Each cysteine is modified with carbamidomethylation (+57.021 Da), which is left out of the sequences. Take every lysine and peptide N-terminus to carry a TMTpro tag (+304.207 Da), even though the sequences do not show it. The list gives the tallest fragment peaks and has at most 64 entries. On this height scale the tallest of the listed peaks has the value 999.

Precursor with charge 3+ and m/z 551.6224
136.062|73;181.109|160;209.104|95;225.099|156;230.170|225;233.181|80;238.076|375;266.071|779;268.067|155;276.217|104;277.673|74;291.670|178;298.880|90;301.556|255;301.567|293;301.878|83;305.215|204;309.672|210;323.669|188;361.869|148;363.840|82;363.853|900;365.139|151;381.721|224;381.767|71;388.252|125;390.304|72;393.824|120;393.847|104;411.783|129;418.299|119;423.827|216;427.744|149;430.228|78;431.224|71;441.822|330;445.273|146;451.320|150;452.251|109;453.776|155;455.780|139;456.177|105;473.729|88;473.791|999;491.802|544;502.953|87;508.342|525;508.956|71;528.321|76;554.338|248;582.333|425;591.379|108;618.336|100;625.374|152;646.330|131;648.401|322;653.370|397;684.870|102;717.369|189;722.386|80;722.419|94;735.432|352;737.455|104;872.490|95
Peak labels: tag ion at 305.215; b3^2 at 323.669; b2-CH4SO at 445.273; y1 at 451.320; b1 at 452.251; y2 at 508.342; b3-CH4SO at 582.333; y3-CH4SO at 591.379; a3 at 618.336; b3 at 646.330; y4-CH4SO at 648.401; b4-CH4SO at 653.370; b4 at 717.369; y5-CH4SO at 735.432; y6-CH4SO at 872.490
Match: M[Oxidation]GHAHSGM[Oxidation]GK 0.90
Share of listed intensity explained: 27%
Bonds covered: 5 of 9
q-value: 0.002
Protein match: Synapsin-1 (Syn1, O88935)
Location: 270-279
Species: Mus musculus

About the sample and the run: Origin (species): Mus musculus. Brains lysed, digested, labeled with 16 TMT tags and pooled; basic pH RP fractionation, 95% phosphopeptide enrichment and 5% whole proteome; nano-LC 2.5 h (proteome) or 4 h (phospho) gradient on Q Exactive HF. Experimental condition: material: brain. The proteins were cleaved with trypsin. Data were collected with HCD fragmentation on Q Exactive HF.